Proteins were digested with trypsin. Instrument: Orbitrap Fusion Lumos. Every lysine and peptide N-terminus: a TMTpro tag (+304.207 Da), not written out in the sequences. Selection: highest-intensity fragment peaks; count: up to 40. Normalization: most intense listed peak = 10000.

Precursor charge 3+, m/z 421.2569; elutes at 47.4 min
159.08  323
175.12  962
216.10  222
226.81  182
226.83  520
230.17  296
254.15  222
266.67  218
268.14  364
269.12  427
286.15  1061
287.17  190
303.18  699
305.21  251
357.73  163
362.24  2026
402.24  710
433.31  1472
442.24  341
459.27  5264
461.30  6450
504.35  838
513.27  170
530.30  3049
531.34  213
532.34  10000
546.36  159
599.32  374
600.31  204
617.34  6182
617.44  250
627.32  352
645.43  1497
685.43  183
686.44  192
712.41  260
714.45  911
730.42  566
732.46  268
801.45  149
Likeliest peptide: GVALSAGVQR, 99%
Modifications: only the fixed ones
Theoretical neutral mass: 1260.7475 Da
Intensity explained: 92%
Backbone bonds with an ion: 9 of 9
Measured neutral mass: 1260.749 Da
Peak labels: [(175.12, "y1 +R"), (303.18, "y2 +Q"), (402.24, "y3 +V"), (459.27, "y4 +G"), (530.30, "y5 +A"), (617.34, "y6 +S"), (730.42, "y7 +L"), (801.45, "y8 +A"), (362.24, "b1 +G"), (461.30, "b2 +V"), (532.34, "b3 +A"), (645.43, "b4 +L"), (732.46, "b5 +S"), (286.15, "y2-NH3"), (442.24, "y4-NH3"), (513.27, "y5-NH3"), (599.32, "y6-H2O"), (600.31, "y6-NH3"), (712.41, "y7-H2O"), (714.45, "b5-H2O"), (433.31, "a2"), (504.35, "a3"), (159.08, "int SA"), (216.10, "int SAG"), (305.21, "intact tag")]